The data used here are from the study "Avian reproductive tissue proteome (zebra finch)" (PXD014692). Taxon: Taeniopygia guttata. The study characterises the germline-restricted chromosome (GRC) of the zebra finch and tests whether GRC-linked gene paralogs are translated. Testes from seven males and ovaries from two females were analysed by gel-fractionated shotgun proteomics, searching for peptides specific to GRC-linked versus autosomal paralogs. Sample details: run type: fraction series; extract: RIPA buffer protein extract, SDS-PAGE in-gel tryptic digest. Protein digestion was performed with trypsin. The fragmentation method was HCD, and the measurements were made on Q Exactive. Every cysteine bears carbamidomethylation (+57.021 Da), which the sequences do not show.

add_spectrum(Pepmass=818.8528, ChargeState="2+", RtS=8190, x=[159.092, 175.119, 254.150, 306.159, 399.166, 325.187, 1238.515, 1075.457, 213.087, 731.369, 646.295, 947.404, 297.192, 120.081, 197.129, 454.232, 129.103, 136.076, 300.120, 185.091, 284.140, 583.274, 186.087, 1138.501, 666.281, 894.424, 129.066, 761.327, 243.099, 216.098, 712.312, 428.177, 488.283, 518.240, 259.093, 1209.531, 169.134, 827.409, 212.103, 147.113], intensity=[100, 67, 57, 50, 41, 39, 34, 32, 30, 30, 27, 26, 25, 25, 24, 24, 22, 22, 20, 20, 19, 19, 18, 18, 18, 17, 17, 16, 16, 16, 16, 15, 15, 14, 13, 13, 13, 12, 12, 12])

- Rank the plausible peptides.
    DPWYQWDQPDMR	fairly high

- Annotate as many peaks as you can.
  136.076 (imm. Y) | 159.092 (imm. W) | 175.119 (y1+) | 185.091 (a2+) | 213.087 (b2+) | 284.140 (internal PW) | 306.159 (y2+) | 399.166 (b3+) | 518.240 (y4+) | 646.295 (y5+) | 761.327 (y6+) | 947.404 (y7+) | 1075.457 (y8+) | 1238.515 (y9+)